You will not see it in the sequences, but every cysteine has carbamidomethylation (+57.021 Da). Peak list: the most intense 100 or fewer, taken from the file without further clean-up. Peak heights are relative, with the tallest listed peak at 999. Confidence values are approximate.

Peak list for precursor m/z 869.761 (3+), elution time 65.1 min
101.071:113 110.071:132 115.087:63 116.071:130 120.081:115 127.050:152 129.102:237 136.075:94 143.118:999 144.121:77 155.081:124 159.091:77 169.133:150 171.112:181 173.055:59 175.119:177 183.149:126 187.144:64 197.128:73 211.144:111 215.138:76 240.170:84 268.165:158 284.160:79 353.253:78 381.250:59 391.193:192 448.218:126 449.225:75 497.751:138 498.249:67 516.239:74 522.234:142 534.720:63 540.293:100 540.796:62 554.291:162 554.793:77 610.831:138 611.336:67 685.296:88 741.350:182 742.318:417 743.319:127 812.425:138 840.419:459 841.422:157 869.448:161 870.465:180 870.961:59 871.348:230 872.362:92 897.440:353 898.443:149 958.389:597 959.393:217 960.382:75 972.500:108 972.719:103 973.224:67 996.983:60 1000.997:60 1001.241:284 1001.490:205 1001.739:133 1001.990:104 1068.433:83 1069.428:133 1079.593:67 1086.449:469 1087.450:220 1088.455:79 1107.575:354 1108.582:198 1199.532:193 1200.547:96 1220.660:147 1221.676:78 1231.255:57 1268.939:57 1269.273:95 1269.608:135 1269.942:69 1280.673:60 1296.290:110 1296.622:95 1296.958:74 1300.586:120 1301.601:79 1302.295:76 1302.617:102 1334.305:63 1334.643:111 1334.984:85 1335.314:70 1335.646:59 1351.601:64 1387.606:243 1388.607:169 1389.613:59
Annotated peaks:
175.119	y1
391.193	y3
522.234	y4
685.296	y5
742.318	y6
958.389	y8
1086.449	y9
1199.532	y10
1300.586	y11
1387.606	y12
516.239	b4
741.350	b7
840.419	b8
897.440	b9
497.751	b10(2+)
1107.575	b11
554.291	b11(2+)
1220.660	b12
610.831	b12(2+)
1068.433	y9-H2O
1069.428	y9-NH3
534.720	y9-H2O(2+)
812.425	a8
869.448	a9
143.118	int AV-CO
155.081	int GP
171.112	int AV
183.149	int PL-CO
187.144	int TL-CO
197.128	int TL-H2O
211.144	int PL
215.138	int TL
268.165	int PAV
381.250	int GPLI
101.071	immonium Q
136.075	immonium Y
144.121	int AV-CO iso1
498.249	b10(2+) iso1
554.793	b11(2+) iso1
611.336	b12(2+) iso1
743.319	y6 iso1
841.422	b8 iso1
898.443	b9 iso1
959.393	y8 iso1
1087.450	y9 iso1
1088.455	y9 iso2
1108.582	b11 iso1
1388.607	y12 iso1
1389.613	y12 iso2
Top candidate: ERTEGPAVGPLISTLQSEGYMSER
Assignment confidence: very strong
Monoisotopic mass: 2606.2646 Da | Backbone bonds with an ion: 16 of 23 | Organism: Homo sapiens | Precursor neutral mass: 2606.261 Da | Order not shown by the fragments: E1-E4, G5-A7, S17-E18, S22-E23

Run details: Species of origin: Homo sapiens. Sample details: material: ejaculated spermatozoa. Fragmentation method: HCD.